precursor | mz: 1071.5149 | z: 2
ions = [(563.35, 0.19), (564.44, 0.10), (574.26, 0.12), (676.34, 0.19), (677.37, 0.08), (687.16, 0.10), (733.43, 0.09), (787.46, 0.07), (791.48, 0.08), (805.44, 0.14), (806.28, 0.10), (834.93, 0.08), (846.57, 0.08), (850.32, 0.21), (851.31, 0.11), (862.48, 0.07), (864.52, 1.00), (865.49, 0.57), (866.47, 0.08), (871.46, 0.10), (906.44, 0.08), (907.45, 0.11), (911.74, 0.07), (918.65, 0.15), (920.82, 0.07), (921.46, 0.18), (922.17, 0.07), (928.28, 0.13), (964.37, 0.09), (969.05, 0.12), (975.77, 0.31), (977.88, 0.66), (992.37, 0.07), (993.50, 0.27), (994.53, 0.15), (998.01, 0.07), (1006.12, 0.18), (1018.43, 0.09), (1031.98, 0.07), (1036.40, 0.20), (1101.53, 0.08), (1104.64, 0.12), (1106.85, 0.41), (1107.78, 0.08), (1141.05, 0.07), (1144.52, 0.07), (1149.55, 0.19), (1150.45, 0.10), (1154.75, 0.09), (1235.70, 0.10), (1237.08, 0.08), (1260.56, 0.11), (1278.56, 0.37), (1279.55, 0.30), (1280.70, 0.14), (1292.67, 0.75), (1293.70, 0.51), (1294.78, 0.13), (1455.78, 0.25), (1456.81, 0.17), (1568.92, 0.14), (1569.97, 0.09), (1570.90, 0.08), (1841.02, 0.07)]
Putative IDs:
1) DDDEVLYGELEPQSHILGL (confidence 99%)
Modified residues: none
Elemental formula: C94H144N22O35
Theoretical neutral mass: 2141.0164 Da
Precursor mass error: -0.6 ppm
Explained intensity: 68%
Annotated peaks:
864.52: y8
1292.67: y12
977.88: b17^2+
865.49: y8 13C
1293.70: y12 13C
1106.85: y10
1278.56: b11
1279.55: b11 13C
993.50: y9
1455.78: y13
850.32: b7
1036.40: b9
1149.55: b10
1006.12: b18^2+
1456.81: y13 13C
994.53: y9 13C
1568.92: y14
574.26: b5
1260.56: b11-18
851.31: b7 13C
907.45: b8
687.16: b6
1150.45: b10 13C
1235.70: y11
1569.97: y14 13C
1018.43: b9-18
1107.78: y10 13C
846.57: y8-18
834.93: y15^2+
1841.02: b16

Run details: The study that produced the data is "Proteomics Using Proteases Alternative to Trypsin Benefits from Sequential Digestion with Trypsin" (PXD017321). The biological source of the sample is Schizosaccharomyces pombe OY26. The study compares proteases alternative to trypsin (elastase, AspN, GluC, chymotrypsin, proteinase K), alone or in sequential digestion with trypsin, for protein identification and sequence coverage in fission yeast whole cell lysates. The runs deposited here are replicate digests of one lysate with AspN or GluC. Experimental condition: strain: oy26; material: whole cell lysate; extract: in-gel digest with AspN. The protein sample was treated with Asp-N for digestion. Fragmentation by CID; spectra measured on LTQ Orbitrap Elite. Low-resolution MS/MS; allow 0.5 m/z on fragment masses.